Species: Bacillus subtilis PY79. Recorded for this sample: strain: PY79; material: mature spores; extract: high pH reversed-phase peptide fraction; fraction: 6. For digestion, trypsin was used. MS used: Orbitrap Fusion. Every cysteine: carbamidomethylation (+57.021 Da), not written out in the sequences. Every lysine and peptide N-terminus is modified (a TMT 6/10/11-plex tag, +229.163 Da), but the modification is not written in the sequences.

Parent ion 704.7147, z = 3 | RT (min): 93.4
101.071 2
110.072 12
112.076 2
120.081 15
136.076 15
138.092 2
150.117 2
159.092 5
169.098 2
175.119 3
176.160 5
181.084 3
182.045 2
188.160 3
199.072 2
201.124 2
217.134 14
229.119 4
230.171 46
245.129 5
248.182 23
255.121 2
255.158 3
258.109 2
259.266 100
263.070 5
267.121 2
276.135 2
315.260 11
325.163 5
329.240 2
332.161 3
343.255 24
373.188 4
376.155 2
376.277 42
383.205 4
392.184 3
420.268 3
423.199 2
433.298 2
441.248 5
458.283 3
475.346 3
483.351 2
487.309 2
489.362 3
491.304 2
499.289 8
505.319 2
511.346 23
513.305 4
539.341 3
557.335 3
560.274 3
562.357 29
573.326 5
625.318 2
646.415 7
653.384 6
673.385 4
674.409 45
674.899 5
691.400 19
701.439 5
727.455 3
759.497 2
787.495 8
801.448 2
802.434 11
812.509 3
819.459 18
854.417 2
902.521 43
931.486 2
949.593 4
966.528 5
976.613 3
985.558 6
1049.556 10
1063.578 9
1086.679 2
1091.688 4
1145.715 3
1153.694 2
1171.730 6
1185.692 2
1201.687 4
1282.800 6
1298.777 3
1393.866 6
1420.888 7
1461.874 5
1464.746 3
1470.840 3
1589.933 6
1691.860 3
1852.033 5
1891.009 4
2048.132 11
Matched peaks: 376.28 y1, 562.36 y2, 691.40 y3, 819.46 y4, 966.53 y5, 1063.58 y6, 343.26 b1, 511.35 b3, 674.41 b4, 787.50 b5, 902.52 b6, 1049.56 b7, 673.39 y3-H2O, 801.45 y4-H2O, 802.43 y4-NH3, 985.56 b7-CH4SO, 315.26 a1, 483.35 a3, 646.42 a4, 759.50 a5, 169.10 internal PA, 201.12 internal ID-CO, 217.13 internal PF-CO, 229.12 internal ID, 245.13 internal PF, 258.11 internal QE, 263.07 internal DM[Oxidation], 276.14 internal FQ, 332.16 internal PAY, 373.19 internal PFQ, 376.16 internal IDM[Oxidation], 392.18 internal YID, 560.27 internal PAYID, 101.07 immonium Q, 120.08 immonium F, 136.08 immonium Y, 159.09 immonium W, 230.17 intact tag
Putative IDs:
* LPAYIDM[Oxidation]PFQEWK (0.99)
Modified residues: oxidation on M7; Molecular formula: C95[13C]8H152N18[15N]2O25S; Calculated monoisotopic mass: 2111.1167 Da; Explained intensity: 57%; Bonds covered: 11 of 12; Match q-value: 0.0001; Order not fixed by the main ion series: P2-A3